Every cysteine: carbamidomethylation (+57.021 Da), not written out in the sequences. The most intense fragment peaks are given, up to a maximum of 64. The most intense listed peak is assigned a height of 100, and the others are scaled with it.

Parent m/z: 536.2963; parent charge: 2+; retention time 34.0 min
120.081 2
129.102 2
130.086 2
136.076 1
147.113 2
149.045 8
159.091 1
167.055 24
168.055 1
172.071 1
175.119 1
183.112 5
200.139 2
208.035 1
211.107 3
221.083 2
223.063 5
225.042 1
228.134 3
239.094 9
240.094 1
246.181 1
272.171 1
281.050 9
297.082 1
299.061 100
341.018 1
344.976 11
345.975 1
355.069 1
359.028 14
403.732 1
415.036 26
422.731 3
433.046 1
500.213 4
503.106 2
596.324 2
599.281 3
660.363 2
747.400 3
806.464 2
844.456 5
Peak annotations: y(1) at 147.113, y(2) at 246.181, y(6) at 747.400, y(7) at 844.456, y(7) 2+ at 422.731, b(2) at 228.134, y(1)-H2O at 129.102, y(1)-NH3 at 130.086, b(2)-NH3 at 211.107, a(2) at 200.139, immonium W at 159.091
Sequence: LNPSWEVVK
Assignment confidence: 0.90
Runners-up: none found
Theoretical neutral mass: 1070.5760 Da; Mass error: +1.9 ppm; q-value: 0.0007; Order not shown by the fragments: L1-N2, S4-V7

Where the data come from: Peptides were produced with trypsin as the protease. MS2 spectra: HCD, acquired on Q Exactive.